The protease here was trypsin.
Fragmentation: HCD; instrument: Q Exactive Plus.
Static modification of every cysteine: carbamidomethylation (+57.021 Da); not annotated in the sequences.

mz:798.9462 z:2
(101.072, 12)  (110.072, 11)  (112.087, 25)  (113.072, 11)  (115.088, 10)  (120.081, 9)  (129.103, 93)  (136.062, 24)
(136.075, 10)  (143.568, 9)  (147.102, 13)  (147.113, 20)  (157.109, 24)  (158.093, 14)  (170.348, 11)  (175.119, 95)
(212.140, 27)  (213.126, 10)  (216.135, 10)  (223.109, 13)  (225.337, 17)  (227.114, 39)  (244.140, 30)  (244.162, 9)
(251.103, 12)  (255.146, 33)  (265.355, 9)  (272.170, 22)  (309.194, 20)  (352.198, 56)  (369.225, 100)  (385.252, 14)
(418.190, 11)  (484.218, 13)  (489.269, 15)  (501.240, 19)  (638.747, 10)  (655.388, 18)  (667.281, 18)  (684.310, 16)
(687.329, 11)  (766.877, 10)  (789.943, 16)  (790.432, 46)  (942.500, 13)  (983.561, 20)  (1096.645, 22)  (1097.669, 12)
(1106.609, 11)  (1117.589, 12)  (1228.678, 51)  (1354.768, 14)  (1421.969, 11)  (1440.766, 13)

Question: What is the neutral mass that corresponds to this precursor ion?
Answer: Mass (neutral) 1595.878 Da, computed as (m/z − 1.00728) × 2.

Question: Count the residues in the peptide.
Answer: Length: 14 residues.

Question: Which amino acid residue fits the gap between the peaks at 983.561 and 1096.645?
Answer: The gap equals 113.084 and corresponds to leucine or isoleucine (L/I), which has a residue mass of 113.084.

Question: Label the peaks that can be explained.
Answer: {"imm. Q": 101.072, "imm. R-NH3": 112.087, "y1-H2O": 157.109, "y1-NH3": 158.093, "y1": 175.119, "internal-SK": 216.135, "b2-NH3": 227.114, "b2": 244.140, "y2-NH3": 255.146, "y2": 272.170, "y3-NH3": 352.198, "y3": 369.225, "b4-NH3": 484.218, "b4": 501.240, "y6": 655.388, "precursor-H2O 2+": 789.943, "precursor-NH3 2+": 790.432, "b8": 942.500, "y9": 983.561, "y10": 1096.645}

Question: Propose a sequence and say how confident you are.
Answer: SRQELNTIASKPPR
Reliability: almost certain, 99%

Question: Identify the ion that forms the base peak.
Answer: The identity of the m/z 369.225 peak is y3: the last 3 residues (PPR), charge 1+.

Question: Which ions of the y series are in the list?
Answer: y1, y2, y3, y6, y9 and y10.

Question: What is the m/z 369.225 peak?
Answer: m/z 369.225 is y3: the last 3 residues (PPR), charge 1+.

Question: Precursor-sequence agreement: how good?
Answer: The deviation from the calculated m/z of 798.9445 is +2.2 ppm.